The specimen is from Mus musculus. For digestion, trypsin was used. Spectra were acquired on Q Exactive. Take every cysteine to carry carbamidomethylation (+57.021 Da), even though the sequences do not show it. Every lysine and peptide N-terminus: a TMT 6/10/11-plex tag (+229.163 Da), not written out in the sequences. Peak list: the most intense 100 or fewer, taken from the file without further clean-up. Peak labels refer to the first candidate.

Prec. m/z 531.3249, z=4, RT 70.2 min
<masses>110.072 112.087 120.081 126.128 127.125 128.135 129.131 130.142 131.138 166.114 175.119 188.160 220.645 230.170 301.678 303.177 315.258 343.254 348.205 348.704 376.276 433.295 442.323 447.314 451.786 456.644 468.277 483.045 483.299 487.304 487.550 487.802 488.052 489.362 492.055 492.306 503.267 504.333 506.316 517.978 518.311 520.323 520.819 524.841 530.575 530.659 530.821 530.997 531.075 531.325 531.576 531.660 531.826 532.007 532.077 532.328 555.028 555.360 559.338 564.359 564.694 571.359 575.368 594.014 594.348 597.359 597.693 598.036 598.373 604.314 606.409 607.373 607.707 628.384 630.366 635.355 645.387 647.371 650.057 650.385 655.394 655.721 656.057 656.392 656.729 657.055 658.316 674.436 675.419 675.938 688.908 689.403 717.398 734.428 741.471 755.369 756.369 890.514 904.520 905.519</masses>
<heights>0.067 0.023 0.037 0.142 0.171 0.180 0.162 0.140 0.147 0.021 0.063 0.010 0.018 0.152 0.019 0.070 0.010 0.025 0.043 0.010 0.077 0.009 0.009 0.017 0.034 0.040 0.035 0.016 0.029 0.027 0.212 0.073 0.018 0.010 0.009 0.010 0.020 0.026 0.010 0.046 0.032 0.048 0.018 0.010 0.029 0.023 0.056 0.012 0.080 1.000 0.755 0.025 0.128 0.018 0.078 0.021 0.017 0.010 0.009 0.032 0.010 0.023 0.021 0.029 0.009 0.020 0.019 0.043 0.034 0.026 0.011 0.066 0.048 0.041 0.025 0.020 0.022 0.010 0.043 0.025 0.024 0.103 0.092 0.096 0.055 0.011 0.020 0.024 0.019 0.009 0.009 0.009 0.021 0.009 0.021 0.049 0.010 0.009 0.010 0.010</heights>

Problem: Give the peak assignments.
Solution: precursor 4+ = 531.33, precursor 4+ 13C = 531.58, tag reporter = 128.14, tag reporter = 127.13, tag reporter = 129.13, intact tag = 230.17, tag reporter = 131.14, tag reporter = 126.13, tag reporter = 130.14, precursor 4+ 13C2 = 531.83, precursor 4+ 13C3 = 532.08, y2 = 303.18, b12 3+ = 607.37, y1 = 175.12, y6 = 755.37, b12 3+ 13C = 607.71, y11 3+ = 517.98, b13 3+ = 650.06, b4 = 628.38, b8 3+ = 456.64, y11 3+ 13C = 518.31, b11 3+ = 564.36, y13 3+ = 594.01, b1 = 343.25, imm(R-NH3) = 112.09, b3 = 571.36, b5 = 741.47, y5 = 658.32, b7 2+ = 606.41, a1 = 315.26, y6 13C = 756.37, b11 3+ 13C = 564.69, y13 3+ 13C = 594.35, b2 = 442.32, y13 2+ = 890.51

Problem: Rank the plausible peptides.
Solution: {"IVEGILKRPPEEQR": "confident, 99%"}

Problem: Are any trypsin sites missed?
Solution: Yes: after K7 (1 in all).